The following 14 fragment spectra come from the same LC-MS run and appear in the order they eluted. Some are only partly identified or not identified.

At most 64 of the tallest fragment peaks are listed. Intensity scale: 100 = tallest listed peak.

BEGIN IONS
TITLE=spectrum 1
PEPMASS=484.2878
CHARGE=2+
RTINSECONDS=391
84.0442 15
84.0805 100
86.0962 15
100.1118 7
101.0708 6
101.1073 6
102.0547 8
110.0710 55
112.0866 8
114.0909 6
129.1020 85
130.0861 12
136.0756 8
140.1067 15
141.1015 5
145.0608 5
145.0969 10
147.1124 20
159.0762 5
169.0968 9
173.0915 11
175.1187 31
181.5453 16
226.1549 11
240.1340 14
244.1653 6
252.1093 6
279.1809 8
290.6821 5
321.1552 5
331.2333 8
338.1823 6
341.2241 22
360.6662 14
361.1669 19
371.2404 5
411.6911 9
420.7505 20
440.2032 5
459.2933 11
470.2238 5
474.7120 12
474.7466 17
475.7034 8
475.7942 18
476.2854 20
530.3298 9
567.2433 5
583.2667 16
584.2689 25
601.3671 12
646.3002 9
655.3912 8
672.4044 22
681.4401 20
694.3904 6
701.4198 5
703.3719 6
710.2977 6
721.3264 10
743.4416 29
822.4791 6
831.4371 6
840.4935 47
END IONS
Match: TANPPKK[Propionyl]R
Confidence: very low, 15%
Also possible: TANPPK[Propionyl]KR (very low, 10%); none of these (moderate, 75%)
The fragments leave the site open.
Assigned peaks, taking the likeliest candidate: y1 at 175.1187, y5 at 681.4401, y5^2+ at 341.2241, b2 at 173.0915, a2 at 145.0969, immonium K-NH3 at 84.0805, immonium K at 101.1073, immonium R-NH3 at 112.0866

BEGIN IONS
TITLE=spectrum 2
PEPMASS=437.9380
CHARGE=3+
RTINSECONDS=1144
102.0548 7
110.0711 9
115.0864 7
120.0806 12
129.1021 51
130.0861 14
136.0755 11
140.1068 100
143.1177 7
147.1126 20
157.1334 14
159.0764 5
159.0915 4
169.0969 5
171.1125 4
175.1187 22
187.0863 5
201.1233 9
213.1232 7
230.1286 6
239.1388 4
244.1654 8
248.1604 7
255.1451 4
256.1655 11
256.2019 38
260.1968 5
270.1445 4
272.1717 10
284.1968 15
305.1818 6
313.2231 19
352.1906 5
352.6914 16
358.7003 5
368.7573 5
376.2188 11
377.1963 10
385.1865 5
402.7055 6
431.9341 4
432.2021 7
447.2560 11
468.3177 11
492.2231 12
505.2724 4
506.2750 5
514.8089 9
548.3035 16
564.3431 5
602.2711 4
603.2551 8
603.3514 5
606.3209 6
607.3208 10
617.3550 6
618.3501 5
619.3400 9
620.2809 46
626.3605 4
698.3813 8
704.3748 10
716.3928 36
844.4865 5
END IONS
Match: K[Propionyl]VK[Propionyl]KPATAAGTK
Confidence: high, 85%
Also possible: [Propionyl]-KVK[Propionyl]KPATAAGTK (very low, 5%)
The fragments leave the site open.
Assigned peaks, taking the likeliest candidate: y1 at 147.1126, y2 at 248.1604, y3 at 305.1818, y4 at 376.2188, y5 at 447.2560, y6 at 548.3035, y7 at 619.3400, y8 at 716.3928, y8^2+ at 358.7003, y9 at 844.4865, y10^2+ at 514.8089, y11^2+ at 564.3431, b2 at 284.1968, b3 at 468.3177, y1-H2O at 129.1021, y1-NH3 at 130.0861, y8-H2O at 698.3813, a1 at 157.1334, a2 at 256.2019, p-H2O^3+ at 431.9341, internal PAT at 270.1445

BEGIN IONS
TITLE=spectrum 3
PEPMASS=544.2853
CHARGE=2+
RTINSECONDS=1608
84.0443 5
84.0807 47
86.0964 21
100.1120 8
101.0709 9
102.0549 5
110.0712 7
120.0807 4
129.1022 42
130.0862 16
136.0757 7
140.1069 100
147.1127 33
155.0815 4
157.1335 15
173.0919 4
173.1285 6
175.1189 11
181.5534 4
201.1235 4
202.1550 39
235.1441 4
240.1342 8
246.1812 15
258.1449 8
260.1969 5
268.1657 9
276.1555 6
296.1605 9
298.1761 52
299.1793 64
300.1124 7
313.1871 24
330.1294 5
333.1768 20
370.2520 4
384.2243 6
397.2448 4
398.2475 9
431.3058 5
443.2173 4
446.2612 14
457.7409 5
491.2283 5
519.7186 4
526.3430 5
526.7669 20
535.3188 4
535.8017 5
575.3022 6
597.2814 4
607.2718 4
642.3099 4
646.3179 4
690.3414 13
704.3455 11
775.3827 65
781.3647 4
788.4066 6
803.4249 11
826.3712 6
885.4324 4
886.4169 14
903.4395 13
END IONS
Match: K[Propionyl]QAEEIGEK
Confidence: high, 90%
Also possible: -
Assigned peaks: y1 at 147.1127, y2 at 276.1555, y3 at 333.1768, y4 at 446.2612, y5 at 575.3022, y6 at 704.3455, y7 at 775.3827, y8 at 903.4395, b2 at 313.1871, b3 at 384.2243, b5 at 642.3099, y1-H2O at 129.1022, y1-NH3 at 130.0862, y2-H2O at 258.1449, y8-H2O at 885.4324, y8-NH3 at 886.4169, y8-H2O^2+ at 443.2173, b2-NH3 at 296.1605, a1 at 157.1335, internal AEE at 330.1294, immonium E-H2O at 84.0443, immonium K-NH3 at 84.0807, immonium L/I at 86.0964, immonium Q at 101.0709, immonium E at 102.0549

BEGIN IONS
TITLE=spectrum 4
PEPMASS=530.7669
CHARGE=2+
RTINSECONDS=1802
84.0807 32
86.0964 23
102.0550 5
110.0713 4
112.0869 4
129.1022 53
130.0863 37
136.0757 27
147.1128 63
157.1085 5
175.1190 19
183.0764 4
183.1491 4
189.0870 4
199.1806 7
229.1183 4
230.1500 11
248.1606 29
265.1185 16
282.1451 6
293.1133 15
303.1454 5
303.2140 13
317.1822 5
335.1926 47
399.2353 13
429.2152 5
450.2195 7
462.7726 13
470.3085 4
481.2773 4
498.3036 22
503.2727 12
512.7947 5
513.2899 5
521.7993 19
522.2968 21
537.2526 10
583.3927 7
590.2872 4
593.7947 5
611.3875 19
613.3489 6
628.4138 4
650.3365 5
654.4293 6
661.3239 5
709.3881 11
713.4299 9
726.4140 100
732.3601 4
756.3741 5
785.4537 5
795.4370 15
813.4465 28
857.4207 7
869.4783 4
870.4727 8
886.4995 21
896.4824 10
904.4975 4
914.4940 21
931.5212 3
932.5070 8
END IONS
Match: unidentified

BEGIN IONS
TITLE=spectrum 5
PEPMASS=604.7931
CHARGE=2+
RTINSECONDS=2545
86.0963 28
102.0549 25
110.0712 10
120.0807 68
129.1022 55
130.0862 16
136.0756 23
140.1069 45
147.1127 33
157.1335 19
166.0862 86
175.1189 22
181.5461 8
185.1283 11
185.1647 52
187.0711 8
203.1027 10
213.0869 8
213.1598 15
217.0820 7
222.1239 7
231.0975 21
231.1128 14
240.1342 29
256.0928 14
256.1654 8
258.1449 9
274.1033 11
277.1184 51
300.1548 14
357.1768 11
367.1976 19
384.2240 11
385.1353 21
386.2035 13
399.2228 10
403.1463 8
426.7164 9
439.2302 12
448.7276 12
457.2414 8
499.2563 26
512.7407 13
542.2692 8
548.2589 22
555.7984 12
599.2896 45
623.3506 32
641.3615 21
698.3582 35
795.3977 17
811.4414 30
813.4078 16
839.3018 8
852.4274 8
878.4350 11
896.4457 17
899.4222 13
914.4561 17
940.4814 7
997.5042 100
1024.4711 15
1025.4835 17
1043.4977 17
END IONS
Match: EKQAK[Propionyl]GDTEF
Confidence: high, 90%
Also possible: -
Assigned peaks: y1 at 166.0862, b2 at 258.1449, b3 at 386.2035, b4 at 457.2414, b5 at 641.3615, b7 at 813.4078, b8 at 914.4561, b9 at 1043.4977, y2-H2O at 277.1184, b2-H2O at 240.1342, b4-H2O at 439.2302, b5-H2O at 623.3506, b7-H2O at 795.3977, b8-H2O at 896.4457, b8-H2O^2+ at 448.7276, b9-H2O at 1025.4835, a1 at 102.0549, internal GDT-H2O at 256.0928, internal GDT at 274.1033, internal K[Propionyl]GD at 357.1768, internal QAK[Propionyl] at 384.2240, internal GDTE at 403.1463, immonium F at 120.0807

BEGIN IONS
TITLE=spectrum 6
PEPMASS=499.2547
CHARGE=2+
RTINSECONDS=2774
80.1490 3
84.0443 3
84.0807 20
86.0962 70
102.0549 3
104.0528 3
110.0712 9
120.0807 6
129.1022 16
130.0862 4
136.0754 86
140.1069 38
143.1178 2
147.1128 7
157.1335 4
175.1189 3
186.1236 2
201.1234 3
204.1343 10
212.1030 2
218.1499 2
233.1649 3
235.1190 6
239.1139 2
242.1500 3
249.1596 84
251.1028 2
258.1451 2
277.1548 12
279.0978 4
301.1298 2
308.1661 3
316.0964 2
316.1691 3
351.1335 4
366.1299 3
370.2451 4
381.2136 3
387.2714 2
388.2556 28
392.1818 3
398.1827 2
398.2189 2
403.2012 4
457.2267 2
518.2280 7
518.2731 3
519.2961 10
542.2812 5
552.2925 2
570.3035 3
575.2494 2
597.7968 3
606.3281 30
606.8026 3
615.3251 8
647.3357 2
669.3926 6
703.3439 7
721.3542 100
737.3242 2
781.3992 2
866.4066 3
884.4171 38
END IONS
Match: LYDSMK[Propionyl]GK
Confidence: high, 90%
Also possible: -
Assigned peaks: y1 at 147.1128, y2 at 204.1343, y3 at 388.2556, y4 at 519.2961, y5 at 606.3281, y6 at 721.3542, y7 at 884.4171, b2 at 277.1548, b3 at 392.1818, y1-H2O at 129.1022, y1-NH3 at 130.0862, y2-H2O at 186.1236, y3-H2O at 370.2451, y6-H2O at 703.3439, y7-H2O at 866.4066, a2 at 249.1596, internal K[Propionyl]G at 242.1500, internal YD-CO at 251.1028, internal YD at 279.0978, internal MK[Propionyl] at 316.1691, internal YDS at 366.1299, internal SMK[Propionyl] at 403.2012, internal DSMK[Propionyl] at 518.2280, immonium K-NH3 at 84.0807, immonium L/I at 86.0962, immonium M at 104.0528, immonium Y at 136.0754

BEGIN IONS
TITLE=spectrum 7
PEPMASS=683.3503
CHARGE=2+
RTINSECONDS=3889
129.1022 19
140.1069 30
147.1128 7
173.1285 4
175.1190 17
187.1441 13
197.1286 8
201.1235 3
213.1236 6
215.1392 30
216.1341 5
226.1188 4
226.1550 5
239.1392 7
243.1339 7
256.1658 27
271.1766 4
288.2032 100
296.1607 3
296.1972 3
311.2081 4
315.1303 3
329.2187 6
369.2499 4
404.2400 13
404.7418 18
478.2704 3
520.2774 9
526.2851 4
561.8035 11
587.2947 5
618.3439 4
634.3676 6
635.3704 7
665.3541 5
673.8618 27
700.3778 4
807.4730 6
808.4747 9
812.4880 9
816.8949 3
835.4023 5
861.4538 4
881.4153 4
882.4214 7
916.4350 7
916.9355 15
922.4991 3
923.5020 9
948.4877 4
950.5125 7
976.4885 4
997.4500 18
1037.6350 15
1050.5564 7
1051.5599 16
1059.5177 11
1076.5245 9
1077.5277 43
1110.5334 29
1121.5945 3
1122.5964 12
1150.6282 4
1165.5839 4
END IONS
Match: AK[Propionyl]LDSSETTMVK
Confidence: low, 40%
Also possible: none of these (low, 60%)
Assigned peaks: y1 at 147.1128, y4 at 478.2704, y8 at 882.4214, y9 at 997.4500, y10 at 1110.5334, b2 at 256.1658, b3 at 369.2499, y1-H2O at 129.1022, b2-NH3 at 239.1392

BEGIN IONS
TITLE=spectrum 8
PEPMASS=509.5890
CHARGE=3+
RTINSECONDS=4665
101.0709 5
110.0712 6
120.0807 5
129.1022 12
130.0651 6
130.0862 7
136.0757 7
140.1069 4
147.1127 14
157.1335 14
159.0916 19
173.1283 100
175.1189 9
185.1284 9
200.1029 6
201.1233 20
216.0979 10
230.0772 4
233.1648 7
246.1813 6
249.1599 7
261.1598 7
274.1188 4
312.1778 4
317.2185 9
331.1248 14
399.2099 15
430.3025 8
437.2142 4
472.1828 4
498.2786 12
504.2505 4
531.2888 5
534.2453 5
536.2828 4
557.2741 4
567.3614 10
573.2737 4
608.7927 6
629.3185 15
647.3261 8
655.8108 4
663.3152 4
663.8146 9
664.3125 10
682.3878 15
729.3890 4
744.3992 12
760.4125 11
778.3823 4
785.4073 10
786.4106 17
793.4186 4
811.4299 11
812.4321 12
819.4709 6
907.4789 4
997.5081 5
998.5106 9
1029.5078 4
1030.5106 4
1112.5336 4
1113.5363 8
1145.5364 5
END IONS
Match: SLTNNWEDHLAVK
Confidence: very high, 99%
Also possible: -
Assigned peaks: y1 at 147.1127, y2 at 246.1813, y3 at 317.2185, y4 at 430.3025, y5 at 567.3614, y6 at 682.3878, y7 at 811.4299, y8 at 997.5081, b2 at 201.1233, y1-H2O at 129.1022, y1-NH3 at 130.0862, y7-H2O at 793.4186, a2 at 173.1283, internal LA-CO at 157.1335, internal LA at 185.1284, internal TN at 216.0979, internal DHLA at 437.2142, immonium H at 110.0712, immonium W at 159.0916, y7 13C at 812.4321

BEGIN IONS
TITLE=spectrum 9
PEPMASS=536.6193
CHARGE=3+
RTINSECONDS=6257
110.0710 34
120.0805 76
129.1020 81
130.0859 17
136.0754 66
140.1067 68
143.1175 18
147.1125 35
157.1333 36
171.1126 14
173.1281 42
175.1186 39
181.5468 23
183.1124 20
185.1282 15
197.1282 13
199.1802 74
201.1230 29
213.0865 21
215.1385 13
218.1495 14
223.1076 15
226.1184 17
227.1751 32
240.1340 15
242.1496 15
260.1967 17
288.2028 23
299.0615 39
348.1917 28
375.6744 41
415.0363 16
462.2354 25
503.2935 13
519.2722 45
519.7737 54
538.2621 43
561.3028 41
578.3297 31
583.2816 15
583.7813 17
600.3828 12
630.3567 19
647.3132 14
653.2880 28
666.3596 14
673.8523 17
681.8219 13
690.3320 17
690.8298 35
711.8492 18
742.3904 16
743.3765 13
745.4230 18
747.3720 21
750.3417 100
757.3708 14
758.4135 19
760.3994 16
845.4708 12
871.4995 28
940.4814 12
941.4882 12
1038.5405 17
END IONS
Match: YK[Propionyl]NVK[Propionyl]LPDAYER
Confidence: high, 85%
Also possible: none of these (very low, 15%)
Assigned peaks: y1 at 175.1186, y4 at 538.2621, y5 at 653.2880, y6 at 750.3417, y6^2+ at 375.6744, b2 at 348.1917, b3 at 462.2354, b4 at 561.3028, b5 at 745.4230, b3-NH3^2+ at 223.1076, immonium Y at 136.0754

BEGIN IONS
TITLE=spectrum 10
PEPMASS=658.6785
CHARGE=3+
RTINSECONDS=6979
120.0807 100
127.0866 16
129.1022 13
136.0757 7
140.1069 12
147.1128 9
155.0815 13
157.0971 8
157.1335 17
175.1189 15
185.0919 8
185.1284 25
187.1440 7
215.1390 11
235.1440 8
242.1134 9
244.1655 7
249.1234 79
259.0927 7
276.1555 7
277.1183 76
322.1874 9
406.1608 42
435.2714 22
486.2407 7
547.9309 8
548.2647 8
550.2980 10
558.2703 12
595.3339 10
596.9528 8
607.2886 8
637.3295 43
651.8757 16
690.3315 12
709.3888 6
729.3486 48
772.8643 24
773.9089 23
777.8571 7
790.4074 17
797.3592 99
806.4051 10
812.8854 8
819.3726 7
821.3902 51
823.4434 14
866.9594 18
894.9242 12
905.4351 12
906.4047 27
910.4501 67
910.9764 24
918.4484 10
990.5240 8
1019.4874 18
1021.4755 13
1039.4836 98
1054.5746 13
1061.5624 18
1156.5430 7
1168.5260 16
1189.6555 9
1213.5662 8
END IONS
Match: GPSSVEDIKAK[Propionyl]MQASIEK
Confidence: low, 40%
Also possible: none of these (low, 60%)
Assigned peaks: y1 at 147.1128, y2 at 276.1555, y7 at 806.4051, y8 at 990.5240, y9 at 1061.5624, y10 at 1189.6555, y10^2+ at 595.3339, y11^2+ at 651.8757, y12^2+ at 709.3888, y13^2+ at 773.9089, y14^2+ at 823.4434, y15^2+ at 866.9594, b2 at 155.0815, b3 at 242.1134, y1-H2O at 129.1022, a2 at 127.0866

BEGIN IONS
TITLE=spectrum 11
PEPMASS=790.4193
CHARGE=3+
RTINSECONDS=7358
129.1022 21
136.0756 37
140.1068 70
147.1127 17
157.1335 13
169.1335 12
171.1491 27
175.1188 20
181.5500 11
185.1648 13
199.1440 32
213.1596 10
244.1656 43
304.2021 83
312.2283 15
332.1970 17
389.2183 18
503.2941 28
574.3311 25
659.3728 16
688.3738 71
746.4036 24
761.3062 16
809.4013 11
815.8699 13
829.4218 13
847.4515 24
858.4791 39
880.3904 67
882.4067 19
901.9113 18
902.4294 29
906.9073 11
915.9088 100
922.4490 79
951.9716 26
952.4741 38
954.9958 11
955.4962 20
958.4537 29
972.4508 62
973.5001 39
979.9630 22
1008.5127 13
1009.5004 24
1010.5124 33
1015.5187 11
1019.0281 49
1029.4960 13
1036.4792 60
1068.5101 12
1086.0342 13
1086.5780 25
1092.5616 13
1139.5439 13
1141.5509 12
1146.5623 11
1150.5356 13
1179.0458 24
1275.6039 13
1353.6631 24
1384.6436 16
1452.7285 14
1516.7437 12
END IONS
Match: K[Propionyl]FGATLEIVTDKSQEGSQFVK selected as M+1
Confidence: low, 40%
Also possible: none of these (low, 60%)
Assigned peaks: y1 at 147.1127, y9 at 1009.5004, y12 at 1353.6631, y13 at 1452.7285, y17^2+ at 954.9958, y19^2+ at 1019.0281, y20^2+ at 1092.5616, b2 at 332.1970, b3 at 389.2183, y1-H2O at 129.1022, y4-H2O at 503.2941, y19-NH3^2+ at 1010.5124, a1 at 157.1335, a2 at 304.2021, y17^2+ 13C at 955.4962

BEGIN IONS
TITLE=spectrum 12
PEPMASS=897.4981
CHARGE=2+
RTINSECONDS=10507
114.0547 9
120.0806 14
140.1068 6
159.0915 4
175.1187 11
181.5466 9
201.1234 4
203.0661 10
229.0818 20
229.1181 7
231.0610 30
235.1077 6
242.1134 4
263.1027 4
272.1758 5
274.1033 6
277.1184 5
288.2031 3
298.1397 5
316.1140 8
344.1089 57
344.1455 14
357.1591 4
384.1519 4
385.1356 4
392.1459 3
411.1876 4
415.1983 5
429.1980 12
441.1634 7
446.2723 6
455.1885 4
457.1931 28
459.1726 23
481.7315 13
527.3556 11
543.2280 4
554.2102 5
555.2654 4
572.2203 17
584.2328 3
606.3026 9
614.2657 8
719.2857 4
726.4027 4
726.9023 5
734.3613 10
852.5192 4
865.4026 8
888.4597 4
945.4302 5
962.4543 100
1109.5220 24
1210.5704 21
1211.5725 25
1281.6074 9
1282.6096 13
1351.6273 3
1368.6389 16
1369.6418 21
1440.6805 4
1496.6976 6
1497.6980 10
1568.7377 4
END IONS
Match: WLDLK[Propionyl]DNPLDPVLAK selected as M+1
Confidence: very low, 30%
Also possible: none of these (moderate, 70%)
Assigned peaks: y5 at 527.3556, y8 at 852.5192, b3 at 415.1983, y2-NH3 at 201.1234, a2 at 272.1758, immonium W at 159.0915

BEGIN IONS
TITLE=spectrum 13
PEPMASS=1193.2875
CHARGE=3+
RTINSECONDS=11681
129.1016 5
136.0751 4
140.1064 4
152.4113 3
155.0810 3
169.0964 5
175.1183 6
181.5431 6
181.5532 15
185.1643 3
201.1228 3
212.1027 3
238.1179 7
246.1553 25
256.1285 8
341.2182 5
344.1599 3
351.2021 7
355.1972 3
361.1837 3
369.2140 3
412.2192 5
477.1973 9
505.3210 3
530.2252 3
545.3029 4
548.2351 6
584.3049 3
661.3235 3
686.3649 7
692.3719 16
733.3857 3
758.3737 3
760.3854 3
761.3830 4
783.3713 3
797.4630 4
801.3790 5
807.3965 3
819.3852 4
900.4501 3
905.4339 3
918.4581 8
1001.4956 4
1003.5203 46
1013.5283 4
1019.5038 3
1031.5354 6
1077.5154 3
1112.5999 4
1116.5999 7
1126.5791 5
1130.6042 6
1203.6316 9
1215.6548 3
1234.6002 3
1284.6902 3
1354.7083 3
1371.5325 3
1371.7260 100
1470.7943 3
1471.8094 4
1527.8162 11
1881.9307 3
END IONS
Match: VLPTYDASK[Propionyl]VTASGPGLSSYGVPASLPVDFAIDAR
Confidence: low, 40%
Also possible: none of these (low, 60%)
Assigned peaks: y1 at 175.1183, y2 at 246.1553, y3 at 361.1837, y5 at 545.3029, y6 at 692.3719, y7 at 807.3965, y9 at 1003.5203, y10 at 1116.5999, y11 at 1203.6316, y13 at 1371.7260, y13^2+ at 686.3649, y14 at 1470.7943, y15 at 1527.8162, b7 at 760.3854, b9 at 1031.5354, b10 at 1130.6042, y3-NH3 at 344.1599, y13-NH3 at 1354.7083, b9-H2O at 1013.5283, b10-H2O at 1112.5999, b12-H2O at 1284.6902, a2 at 185.1643, internal GP at 155.0810, internal PA at 169.0964, internal VT at 201.1228, internal GPG at 212.1027, internal PAS-H2O at 238.1179, internal PAS at 256.1285, internal PGLS at 355.1972, internal PASL at 369.2140, internal PTYD at 477.1973, internal PTYDA at 548.2351, immonium Y at 136.0751, y14 13C at 1471.8094

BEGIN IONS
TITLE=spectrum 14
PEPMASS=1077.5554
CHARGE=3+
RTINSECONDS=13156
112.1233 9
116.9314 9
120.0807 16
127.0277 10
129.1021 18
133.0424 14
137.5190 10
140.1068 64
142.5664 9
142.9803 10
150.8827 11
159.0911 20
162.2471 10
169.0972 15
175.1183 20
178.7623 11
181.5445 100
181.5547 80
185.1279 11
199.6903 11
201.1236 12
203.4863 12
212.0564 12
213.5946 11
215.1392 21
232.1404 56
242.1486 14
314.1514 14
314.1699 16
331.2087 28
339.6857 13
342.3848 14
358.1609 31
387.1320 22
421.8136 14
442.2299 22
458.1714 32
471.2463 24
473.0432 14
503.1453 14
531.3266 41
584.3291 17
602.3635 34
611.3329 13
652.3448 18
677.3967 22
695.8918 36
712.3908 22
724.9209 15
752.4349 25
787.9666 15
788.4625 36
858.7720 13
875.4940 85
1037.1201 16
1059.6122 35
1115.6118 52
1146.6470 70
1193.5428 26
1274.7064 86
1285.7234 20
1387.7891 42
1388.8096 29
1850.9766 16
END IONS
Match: LEDLLQDSMDEK[Propionyl]EQLIQSK[Propionyl]SSVASLVGR
Confidence: high, 90%
Also possible: -
Assigned peaks: y1 at 175.1183, y2 at 232.1404, y3 at 331.2087, y5 at 531.3266, y6 at 602.3635, y8 at 788.4625, y9 at 875.4940, y10 at 1059.6122, y11 at 1146.6470, y12 at 1274.7064, y13 at 1387.7891, b3 at 358.1609, b4 at 471.2463, b5 at 584.3291, b6 at 712.3908, a2 at 215.1392, internal K[Propionyl]EQ at 442.2299

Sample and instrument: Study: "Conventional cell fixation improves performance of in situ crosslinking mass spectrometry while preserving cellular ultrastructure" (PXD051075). Species listed for the study: Escherichia coli and Homo sapiens. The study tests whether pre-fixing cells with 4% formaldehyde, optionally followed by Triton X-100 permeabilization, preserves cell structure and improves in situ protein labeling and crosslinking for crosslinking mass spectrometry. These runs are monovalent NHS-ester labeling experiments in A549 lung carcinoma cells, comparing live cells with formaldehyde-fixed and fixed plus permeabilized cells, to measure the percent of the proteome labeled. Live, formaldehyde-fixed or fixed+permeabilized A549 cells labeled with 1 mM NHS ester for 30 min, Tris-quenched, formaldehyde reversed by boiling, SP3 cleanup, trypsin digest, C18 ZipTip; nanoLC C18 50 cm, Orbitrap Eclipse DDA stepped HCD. Conditions of this sample: strain: A549; material: cells; treatment: no fixation; dose: 1 mM labeling reagent; time: 30 min labeling; medium: Ham's F-12K with 10% FBS. Protein digestion was performed with trypsin. Setup: Orbitrap Eclipse, HCD.